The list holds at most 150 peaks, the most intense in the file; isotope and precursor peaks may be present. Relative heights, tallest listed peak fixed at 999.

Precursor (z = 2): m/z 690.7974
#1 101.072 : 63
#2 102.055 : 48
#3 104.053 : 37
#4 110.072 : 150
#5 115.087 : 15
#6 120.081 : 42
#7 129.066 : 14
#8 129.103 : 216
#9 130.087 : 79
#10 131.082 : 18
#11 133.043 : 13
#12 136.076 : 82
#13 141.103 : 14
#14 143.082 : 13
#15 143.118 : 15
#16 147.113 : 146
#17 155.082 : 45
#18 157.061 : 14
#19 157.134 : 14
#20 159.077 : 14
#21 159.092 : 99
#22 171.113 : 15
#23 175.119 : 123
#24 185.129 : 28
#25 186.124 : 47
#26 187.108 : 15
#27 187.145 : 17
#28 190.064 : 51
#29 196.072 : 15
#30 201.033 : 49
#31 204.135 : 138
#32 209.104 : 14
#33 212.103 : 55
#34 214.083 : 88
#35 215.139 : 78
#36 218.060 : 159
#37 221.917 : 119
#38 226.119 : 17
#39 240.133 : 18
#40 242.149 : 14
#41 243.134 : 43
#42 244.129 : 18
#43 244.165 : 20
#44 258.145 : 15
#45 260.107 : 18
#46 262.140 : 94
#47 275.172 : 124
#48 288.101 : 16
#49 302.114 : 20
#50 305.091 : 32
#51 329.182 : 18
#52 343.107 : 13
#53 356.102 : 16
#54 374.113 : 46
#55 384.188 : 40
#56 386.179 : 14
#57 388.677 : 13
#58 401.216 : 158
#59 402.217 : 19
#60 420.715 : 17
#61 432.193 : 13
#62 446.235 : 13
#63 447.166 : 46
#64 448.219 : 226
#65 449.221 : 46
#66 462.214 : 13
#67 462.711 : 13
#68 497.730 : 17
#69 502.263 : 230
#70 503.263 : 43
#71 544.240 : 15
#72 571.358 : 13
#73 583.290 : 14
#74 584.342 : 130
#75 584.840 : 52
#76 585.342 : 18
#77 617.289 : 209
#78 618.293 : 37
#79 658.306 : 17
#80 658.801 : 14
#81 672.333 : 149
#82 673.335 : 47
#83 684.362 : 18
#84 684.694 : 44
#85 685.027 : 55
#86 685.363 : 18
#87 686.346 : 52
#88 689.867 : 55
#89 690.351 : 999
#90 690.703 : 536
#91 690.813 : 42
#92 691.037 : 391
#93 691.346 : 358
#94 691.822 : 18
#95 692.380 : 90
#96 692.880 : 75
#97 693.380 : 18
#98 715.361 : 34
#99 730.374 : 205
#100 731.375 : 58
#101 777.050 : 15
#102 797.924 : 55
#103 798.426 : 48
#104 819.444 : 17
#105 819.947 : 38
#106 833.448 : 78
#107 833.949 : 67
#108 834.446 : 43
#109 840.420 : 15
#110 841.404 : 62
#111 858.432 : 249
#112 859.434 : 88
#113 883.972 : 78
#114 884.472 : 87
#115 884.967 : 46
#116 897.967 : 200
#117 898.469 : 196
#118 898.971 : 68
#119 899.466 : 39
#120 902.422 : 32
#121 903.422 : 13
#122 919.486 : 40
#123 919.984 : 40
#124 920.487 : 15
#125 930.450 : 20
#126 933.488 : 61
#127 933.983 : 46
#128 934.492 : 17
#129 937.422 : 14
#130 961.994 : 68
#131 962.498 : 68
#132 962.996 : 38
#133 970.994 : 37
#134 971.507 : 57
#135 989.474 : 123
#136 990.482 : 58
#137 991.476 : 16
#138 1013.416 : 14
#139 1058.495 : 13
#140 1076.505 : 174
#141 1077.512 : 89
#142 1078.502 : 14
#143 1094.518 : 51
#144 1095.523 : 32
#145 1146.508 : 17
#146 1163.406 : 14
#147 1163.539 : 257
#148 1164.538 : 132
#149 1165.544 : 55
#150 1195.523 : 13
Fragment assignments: 175.119 y1 | 401.216 y3 | 502.263 y4 | 617.289 y5 | 730.374 y6 | 858.432 y7 | 989.474 y8 | 1076.505 y9 | 1163.539 y10 | 218.060 b2 | 305.091 b3 | 384.188 y3-NH3 | 840.420 y7-H2O | 841.404 y7-NH3 | 420.715 y7-H2O++ | 1058.495 y9-H2O | 1146.508 y10-NH3 | 374.113 b4-H2O | 190.064 a2 | 101.072 Imm-Q | 102.055 Imm-E | 104.053 Imm-M | 133.043 Imm-C(cam) | 402.217 y3 13C | 503.263 y4 13C | 618.293 y5 13C | 731.375 y6 13C | 859.434 y7 13C | 990.482 y8 13C | 1077.512 y9 13C | 1164.538 y10 13C | 1165.544 y10 13C2
Putative peptide: GC[+57.0215]SSMQLDTPER (prob. 0.99)
Chemical formula: C53H89N17O22S2 | Monoisotopic mass: 1379.5809 Da | Precursor mass error: -0.5 ppm | Intensity explained: 28% | Bond coverage: 9 of 11 | Neutral mass: 1379.580 Da | Residues whose order the peaks leave open: G1-C2, P10-E11

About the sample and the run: Material from Homo sapiens was analysed. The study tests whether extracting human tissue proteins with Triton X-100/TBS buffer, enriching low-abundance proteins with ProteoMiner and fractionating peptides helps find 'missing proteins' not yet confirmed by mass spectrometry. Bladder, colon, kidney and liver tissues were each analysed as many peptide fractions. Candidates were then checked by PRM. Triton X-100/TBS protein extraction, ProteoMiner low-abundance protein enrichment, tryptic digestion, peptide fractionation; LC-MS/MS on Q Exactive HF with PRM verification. The sample: material: bladder tissue; method: LC-MS/MS, Q Exactive HF. Method used for fragmentation: HCD.